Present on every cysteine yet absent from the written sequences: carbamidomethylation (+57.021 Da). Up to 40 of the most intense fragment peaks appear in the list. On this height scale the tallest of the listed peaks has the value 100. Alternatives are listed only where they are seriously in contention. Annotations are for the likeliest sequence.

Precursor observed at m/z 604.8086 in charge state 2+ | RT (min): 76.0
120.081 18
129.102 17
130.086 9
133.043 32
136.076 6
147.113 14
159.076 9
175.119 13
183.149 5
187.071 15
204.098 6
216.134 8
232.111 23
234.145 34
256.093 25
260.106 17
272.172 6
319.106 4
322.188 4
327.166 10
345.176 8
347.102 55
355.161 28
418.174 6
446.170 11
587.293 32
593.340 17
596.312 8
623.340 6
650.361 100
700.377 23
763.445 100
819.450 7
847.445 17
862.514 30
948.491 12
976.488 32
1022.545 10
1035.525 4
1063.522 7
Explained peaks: 175.12 [y1 +R] | 322.19 [y2 +F] | 593.34 [y5 +GTL] | 650.36 [y6 +G] | 763.45 [y7 +I] | 862.51 [y8 +V] | 1022.55 [y9 +C] | 187.07 [b2 +GE] | 347.10 [b3 +C] | 446.17 [b4 +V] | 159.08 [a2] | 319.11 [a3] | 418.17 [a4] | 232.11 [internal CV-CO] | 260.11 [internal CV] | 120.08 [imm. F] | 133.04 [imm. C(cam)]
Putative peptide: GECVIGGTLFR (prob. 99%)
Modified residues: only the fixed ones; Share of listed intensity explained: 59%; Protein match: Translation initiation factor 4F, ribosome/mRNA-bridging subunit (EIF-4G) (A0A0F7SGR1); Residues: 1137-1147; Taxon: Phaffia rhodozyma; Neutral mass: 1207.603 Da

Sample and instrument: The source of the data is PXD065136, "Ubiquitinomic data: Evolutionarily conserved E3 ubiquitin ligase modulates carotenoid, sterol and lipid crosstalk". The analysed material came from Phaffia rhodozyma. Sample conditions: strain: CBS 6938; material: cells; time: 12 h culture; extract: K-ε-GG ubiquitin remnant peptide enrichment. Peptides were generated by digestion with trypsin. The measurements used Q Exactive HF-X as the mass spectrometer and HCD for fragmentation.